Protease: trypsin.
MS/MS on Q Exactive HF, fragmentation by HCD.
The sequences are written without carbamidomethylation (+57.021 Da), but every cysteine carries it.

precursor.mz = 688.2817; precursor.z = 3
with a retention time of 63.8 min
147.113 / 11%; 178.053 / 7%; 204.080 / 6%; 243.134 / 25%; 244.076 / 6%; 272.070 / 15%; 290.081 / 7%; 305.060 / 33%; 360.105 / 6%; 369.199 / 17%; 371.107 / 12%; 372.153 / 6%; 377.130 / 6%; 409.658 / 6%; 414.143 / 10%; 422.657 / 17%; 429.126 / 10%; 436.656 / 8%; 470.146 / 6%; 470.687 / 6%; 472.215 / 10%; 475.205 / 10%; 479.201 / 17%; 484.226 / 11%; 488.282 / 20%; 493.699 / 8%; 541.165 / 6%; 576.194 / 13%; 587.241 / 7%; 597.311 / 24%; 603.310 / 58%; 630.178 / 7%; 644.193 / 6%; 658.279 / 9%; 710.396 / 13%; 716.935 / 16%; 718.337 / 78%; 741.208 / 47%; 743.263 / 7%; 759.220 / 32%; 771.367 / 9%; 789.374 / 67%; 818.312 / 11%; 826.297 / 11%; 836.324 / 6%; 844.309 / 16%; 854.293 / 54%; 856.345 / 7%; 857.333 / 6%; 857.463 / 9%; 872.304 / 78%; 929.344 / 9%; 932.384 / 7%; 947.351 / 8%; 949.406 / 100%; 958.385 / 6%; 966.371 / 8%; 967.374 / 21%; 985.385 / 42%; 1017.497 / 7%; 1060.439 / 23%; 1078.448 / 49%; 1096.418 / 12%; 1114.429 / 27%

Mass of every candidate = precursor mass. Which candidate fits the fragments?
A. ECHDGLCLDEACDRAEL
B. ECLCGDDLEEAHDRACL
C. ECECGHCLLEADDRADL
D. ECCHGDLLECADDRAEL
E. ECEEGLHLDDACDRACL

ECCHGDLLECADDRAEL, labeled D.

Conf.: almost certain
Fragment matches: 949.406 [y8]; 718.337 [y6]; 872.304 [b7]; 789.374 [y7]; 603.310 [y5]; 854.293 [b7-H2O]; 1078.448 [y9]; 741.208 [b6-H2O]; 985.385 [b8]; 759.220 [b6]; 1114.429 [b9]; 243.134 [y2-H2O]; 1060.439 [y9-H2O]; 967.374 [b8-H2O]; 488.282 [y4]; 844.309 [a7]; 272.070 [b2-H2O]; 1096.418 [b9-H2O]; 371.107 [b6-H2O 2+]; 475.205 [y8 2+]; 472.215 [internal-DRAE]; 771.367 [y7-H2O]; 436.656 [b7 2+]; 966.371 [b16 2+]; 932.384 [y8-NH3]; 290.081 [b2]; 470.146 [internal-CHGD]; 958.385 [y16-H2O 2+]; 857.333 [b14-H2O 2+]; 644.193 [b5]